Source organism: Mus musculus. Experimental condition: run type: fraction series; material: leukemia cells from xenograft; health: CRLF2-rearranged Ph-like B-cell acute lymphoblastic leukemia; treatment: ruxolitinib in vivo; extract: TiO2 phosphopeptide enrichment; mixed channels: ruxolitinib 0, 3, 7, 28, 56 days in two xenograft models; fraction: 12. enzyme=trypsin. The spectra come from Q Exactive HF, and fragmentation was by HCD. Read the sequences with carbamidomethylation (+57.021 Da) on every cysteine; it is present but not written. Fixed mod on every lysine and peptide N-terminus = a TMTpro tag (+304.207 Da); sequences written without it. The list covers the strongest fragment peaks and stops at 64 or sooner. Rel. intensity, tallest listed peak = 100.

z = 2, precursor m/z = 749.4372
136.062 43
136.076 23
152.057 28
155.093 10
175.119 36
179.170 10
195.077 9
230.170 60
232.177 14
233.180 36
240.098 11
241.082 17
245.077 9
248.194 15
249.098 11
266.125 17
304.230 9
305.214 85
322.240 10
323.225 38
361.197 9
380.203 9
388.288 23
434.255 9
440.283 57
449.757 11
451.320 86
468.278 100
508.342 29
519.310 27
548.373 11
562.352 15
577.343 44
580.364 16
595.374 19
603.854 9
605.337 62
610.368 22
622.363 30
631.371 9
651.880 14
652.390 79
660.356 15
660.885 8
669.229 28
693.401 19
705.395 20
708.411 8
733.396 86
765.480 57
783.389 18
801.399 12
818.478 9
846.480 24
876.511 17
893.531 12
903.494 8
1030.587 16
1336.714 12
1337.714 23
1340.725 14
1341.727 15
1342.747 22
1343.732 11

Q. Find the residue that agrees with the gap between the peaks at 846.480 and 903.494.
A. The interval measures 57.014 and matches glycine (G), residue mass 57.021.

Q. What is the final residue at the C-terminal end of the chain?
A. It is lysine (K).

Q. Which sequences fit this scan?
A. YHQIGSGK (near certain, 99%)

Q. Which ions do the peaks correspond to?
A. Y immonium 136.076 | internal HQ 266.125 | tag ion 305.214 | a1+ 440.283 | y1+ 451.320 | b1+ 468.278 | y2+ 508.342 | a2+ 577.343 | y3+ 595.374 | b2+ 605.337 | y4+ 652.390 | a3+ 705.395 | b3+ 733.396 | y5+ 765.480 | b4+ 846.480 | y6-NH3+ 876.511 | y6+ 893.531 | b5+ 903.494

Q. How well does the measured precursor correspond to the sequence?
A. With a calculated m/z of 749.4371, the error comes to +0.1 ppm.

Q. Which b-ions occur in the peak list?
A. b1, b2, b3, b4 and b5.

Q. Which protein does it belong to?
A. Heterogeneous nuclear ribonucleoprotein D-like (Hnrnpdl, Q9Z130), residues 176 to 183.